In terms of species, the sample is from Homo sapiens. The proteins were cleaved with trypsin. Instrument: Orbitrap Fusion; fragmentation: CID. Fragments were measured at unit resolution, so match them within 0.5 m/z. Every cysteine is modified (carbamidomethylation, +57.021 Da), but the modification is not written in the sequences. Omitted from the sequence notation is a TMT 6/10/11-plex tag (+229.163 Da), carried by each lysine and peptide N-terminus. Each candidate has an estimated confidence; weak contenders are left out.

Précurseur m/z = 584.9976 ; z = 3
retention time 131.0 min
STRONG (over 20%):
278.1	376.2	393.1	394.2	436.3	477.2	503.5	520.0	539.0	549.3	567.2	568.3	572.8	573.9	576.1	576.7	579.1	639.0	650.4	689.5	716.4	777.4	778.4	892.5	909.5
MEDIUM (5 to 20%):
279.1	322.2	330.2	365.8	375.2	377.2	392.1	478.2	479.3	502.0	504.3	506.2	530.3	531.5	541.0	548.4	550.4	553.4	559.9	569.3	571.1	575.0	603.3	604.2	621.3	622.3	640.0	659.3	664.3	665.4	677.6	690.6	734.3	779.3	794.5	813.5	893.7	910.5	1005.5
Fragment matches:
ion	m/z
y1	376.2
y2	477.2
y3	548.4
y4	677.6
y5++	375.2
b3	650.4
b5	892.5
b6	1005.5
b6++	503.5
b7++	539.0
b8++	603.3
b9++	639.0
b10++	689.5
y4-H2O	659.3
a1	330.2
parent-H2O+++	579.1
y1 13C	377.2
y2 13C	478.2
b5 13C	893.7
Interpretation: QYEELLAEATK
Est. probability: 0.99
Modifications: only the fixed ones
Elemental formula: C73[13C]8H131N15[15N]2O25
Mass error: -0.1 ppm
Intensity explained: 44%
Bond coverage: 7 of 10
Protein match: Histone-lysine N-methyltransferase NSD3 (NSD3, Q9BZ95)
Organism: Homo sapiens